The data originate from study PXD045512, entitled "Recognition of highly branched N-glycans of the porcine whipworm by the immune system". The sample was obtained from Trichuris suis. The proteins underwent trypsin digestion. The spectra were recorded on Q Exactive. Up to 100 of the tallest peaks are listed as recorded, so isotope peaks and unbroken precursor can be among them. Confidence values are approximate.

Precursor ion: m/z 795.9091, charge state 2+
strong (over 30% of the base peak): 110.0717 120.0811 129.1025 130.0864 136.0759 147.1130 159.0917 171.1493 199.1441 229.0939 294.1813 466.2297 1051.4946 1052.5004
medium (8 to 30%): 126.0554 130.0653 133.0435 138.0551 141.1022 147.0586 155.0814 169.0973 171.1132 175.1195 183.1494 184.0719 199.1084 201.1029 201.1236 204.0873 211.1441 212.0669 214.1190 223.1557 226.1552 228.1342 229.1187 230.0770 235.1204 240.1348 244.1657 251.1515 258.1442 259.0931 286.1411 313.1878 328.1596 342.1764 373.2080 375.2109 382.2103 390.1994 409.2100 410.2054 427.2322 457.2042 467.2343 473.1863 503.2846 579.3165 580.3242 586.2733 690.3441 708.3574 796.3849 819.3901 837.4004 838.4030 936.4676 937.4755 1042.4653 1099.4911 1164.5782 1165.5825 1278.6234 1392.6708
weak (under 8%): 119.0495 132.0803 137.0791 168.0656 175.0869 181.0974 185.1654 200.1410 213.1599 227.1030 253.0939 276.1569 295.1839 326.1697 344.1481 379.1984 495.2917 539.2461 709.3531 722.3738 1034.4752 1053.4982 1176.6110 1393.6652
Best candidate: VVNNIDVEEIGDFK - 0.90
Mods: none
Theoretical neutral mass: 1589.7937 Da
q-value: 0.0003
Source protein: Iron-binding zinc finger CDGSH type domain-containing protein (M513_03326, A0A085MF91)
Protein positions: 52-65
Observed mass: 1589.804 Da
Peak assignments:
imm. F 120.0811
y1-H2O 129.1025
y1-NH3 130.0864
y1 147.1130
a2 171.1493
b2 199.1441
int IGD 286.1411
y2 294.1813
y2 iso1 295.1839
b3 313.1878
int VNN 328.1596
int NNI 342.1764
int DVE 344.1481
y3 409.2100
b4-NH3 410.2054
b4 427.2322
int NNID 457.2042
y4 466.2297
y4 iso1 467.2343
int DVEE 473.1863
y5 579.3165
y5 iso1 580.3242
y6-H2O 690.3441
y6 708.3574
y7-H2O 819.3901
y7 837.4004
y7 iso1 838.4030
y8 936.4676
y8 iso1 937.4755
y9-NH3 1034.4752
y9 1051.4946
y9 iso1 1052.5004
y9 iso2 1053.4982
y10 1164.5782
y10 iso1 1165.5825
y11 1278.6234
y12 1392.6708
y12 iso1 1393.6652